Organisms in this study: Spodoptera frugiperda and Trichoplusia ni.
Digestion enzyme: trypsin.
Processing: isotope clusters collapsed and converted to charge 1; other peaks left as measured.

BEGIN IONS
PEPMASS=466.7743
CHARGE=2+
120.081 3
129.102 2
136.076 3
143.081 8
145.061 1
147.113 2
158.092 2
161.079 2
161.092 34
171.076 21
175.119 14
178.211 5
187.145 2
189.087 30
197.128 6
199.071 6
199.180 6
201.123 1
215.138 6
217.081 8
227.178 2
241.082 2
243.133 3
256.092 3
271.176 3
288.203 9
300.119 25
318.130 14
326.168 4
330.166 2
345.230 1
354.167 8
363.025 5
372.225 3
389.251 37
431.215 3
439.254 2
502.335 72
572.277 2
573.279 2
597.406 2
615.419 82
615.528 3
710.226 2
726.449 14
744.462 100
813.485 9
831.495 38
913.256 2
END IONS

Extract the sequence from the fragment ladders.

The precursor ion at m/z 466.7743 carries charge 2+, so its neutral mass is 931.534 Da.

The y-ion series, read from the C-terminus, with a start of 19.018 (water plus a proton):
y1 175.119: +156.101 = R
y2 288.203: +113.084 = L/I
y3 389.251: +101.048 = T
y4 502.335: +113.084 = L/I
y5 615.419: +113.084 = L/I
y6 744.462: +129.043 = E
y7 831.495: +87.033 = S
The last y ion falls 101.05 short of MH+, which corresponds to T

b ladder from the N-terminus, baseline proton = 1.007:
b2 189.087: +188.080 = a gap consistent with G + M, or S + T
b3 318.130: +129.043 = E
b4 431.215: +113.085 = L/I

The spectrum matches TSELLTLR, whose calculated mass is 931.534 Da. These steps cannot tell L from I.

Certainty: secure
Annotation:
ion	m/z
y(1)-NH3	158.092
a(2)	161.092
b(2)-H2O	171.076
y(1)	175.119
internal-LT-CO	187.145
b(2)	189.087
internal-LT-H2O	197.128
internal-SE-H2O	199.071
internal-LT	215.138
internal-SE	217.081
internal-EL	243.133
y(2)-NH3	271.176
y(2)	288.203
b(3)-H2O	300.119
b(3)	318.130
internal-SEL	330.166
y(3)-NH3	372.225
y(3)	389.251
b(4)	431.215
y(4)	502.335
y(5)-H2O	597.406
y(5)	615.419
y(6)-H2O	726.449
y(6)	744.462
y(7)-H2O	813.485
y(7)	831.495